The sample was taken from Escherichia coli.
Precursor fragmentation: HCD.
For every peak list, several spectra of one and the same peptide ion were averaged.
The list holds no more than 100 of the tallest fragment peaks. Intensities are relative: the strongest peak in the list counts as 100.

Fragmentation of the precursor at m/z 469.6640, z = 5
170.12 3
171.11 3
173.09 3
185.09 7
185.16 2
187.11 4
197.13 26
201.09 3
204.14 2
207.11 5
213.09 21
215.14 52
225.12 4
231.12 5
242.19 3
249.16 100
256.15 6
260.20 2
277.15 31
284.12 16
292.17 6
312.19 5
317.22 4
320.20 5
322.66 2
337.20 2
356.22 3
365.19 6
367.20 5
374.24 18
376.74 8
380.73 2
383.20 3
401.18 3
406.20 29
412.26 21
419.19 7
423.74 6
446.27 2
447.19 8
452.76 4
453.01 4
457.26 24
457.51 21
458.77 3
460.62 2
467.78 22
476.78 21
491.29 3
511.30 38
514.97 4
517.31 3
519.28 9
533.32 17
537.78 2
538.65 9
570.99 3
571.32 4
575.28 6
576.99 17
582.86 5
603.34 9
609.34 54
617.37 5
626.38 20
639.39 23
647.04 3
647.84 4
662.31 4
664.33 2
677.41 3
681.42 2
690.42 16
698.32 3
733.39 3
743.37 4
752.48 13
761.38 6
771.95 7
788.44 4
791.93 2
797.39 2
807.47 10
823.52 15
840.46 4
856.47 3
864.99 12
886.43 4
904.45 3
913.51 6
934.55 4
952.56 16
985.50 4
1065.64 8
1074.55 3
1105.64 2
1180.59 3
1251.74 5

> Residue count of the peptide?
21 residues long.

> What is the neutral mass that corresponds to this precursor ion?
The calculation (m/z − 1.00728) × 5 returns 2343.284 Da.

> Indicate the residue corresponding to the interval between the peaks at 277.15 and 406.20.
The residue matching the gap of 129.05 is glutamate (E), residue mass 129.04.

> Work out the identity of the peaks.
260.20 y2 | 317.22 y3 | 374.24 y4 | 511.30 y5 | 256.15 y5²⁺ | 639.39 y6 | 320.20 y6²⁺ | 752.48 y7 | 376.74 y7²⁺ | 823.52 y8 | 412.26 y8²⁺ | 952.56 y9 | 476.78 y9²⁺ | 1065.64 y10 | 533.32 y10²⁺ | 582.86 y11²⁺ | 1251.74 y12 | 626.38 y12²⁺ | 690.42 y13²⁺ | 460.62 y13³⁺ | 771.95 y14²⁺ | 514.97 y14³⁺ | 807.47 y15²⁺ | 538.65 y15³⁺ | 864.99 y16²⁺ | 576.99 y16³⁺ | 913.51 y17²⁺ | 609.34 y17³⁺ | 647.04 y18³⁺ | 277.15 b2 | 406.20 b3 | 519.28 b4 | 1180.59 b10 | 242.19 y2-H2O | 934.55 y9-H2O | 467.78 y9-H2O²⁺ | 617.37 y12-H2O²⁺ | 681.42 y13-H2O²⁺ | 856.47 y16-NH3²⁺ | 249.16 a2 | 491.29 a4 | 171.11 internal-GL | 173.09 internal-EA-CO | 185.09 internal-PD-CO | 187.11 internal-SV | 201.09 internal-EA | 213.09 internal-PD | 284.12 internal-PDA | 292.17 internal-YK | 356.22 internal-IEL | 365.19 internal-HGGL | 447.19 internal-PDAY | 575.28 internal-PDAYK | 662.31 internal-PDAYKS

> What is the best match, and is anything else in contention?
YIELPDAYKSVIEALKHGGLK (prob. 99%)